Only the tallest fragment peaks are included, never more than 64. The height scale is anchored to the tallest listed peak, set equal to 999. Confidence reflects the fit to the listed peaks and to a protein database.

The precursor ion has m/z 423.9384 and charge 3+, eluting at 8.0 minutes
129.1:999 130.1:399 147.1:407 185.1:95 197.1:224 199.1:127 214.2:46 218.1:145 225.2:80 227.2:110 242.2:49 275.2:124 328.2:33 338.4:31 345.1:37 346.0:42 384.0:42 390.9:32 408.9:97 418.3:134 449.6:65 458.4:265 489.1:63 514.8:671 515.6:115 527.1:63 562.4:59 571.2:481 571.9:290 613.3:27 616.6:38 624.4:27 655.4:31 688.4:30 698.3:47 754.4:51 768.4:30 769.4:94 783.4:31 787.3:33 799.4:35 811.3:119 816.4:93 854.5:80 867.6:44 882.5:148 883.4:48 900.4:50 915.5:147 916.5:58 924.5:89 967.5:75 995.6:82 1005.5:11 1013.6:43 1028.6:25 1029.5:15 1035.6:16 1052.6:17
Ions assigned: 147.1 y1 +K, 218.1 y2 +A, 275.2 y3 +G, 688.4 y7, 816.4 y8 +Q, 408.9 y8^2+, 915.5 y9 +V, 458.4 y9^2+, 1028.6 y10 +L, 514.8 y10^2+, 571.2 y11^2+ +L, 242.2 b2 +KL, 995.6 b9, 1052.6 b10 +G, 129.1 y1-H2O, 225.2 b2-NH3, 1035.6 b10-NH3, 214.2 a2, 418.3 precursor-H2O^3+, 916.5 y9 13C, 1029.5 y10 13C
Candidates, best first: {"KLLVQRASVGAK": 0.99}
Modifications: none | Elemental formula: C56H104N18O15 | Monoisotopic mass: 1268.7929 Da | Error: +0.4 ppm | Bond coverage: 8 of 11 | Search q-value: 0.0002 | Protein match: Splicing factor U2AF 65 kDa subunit (U2af2, P26369) | Protein positions: 329-340 | Measured neutral mass: 1268.793 Da

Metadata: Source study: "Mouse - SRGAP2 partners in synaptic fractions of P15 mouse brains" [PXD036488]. The sample was sourced from Mus musculus. The study identifies proteins that form complexes with SRGAP2 in developing synapses. Sample conditions: strain: Swiss; material: brain synaptic membrane fraction; time: postnatal day 15; extract: co-immunoprecipitation, on-bead tryptic digest. Enzyme: trypsin. How were the spectra acquired? On Orbitrap Fusion, using HCD. The fragment scans are low resolution (about ±0.5 m/z).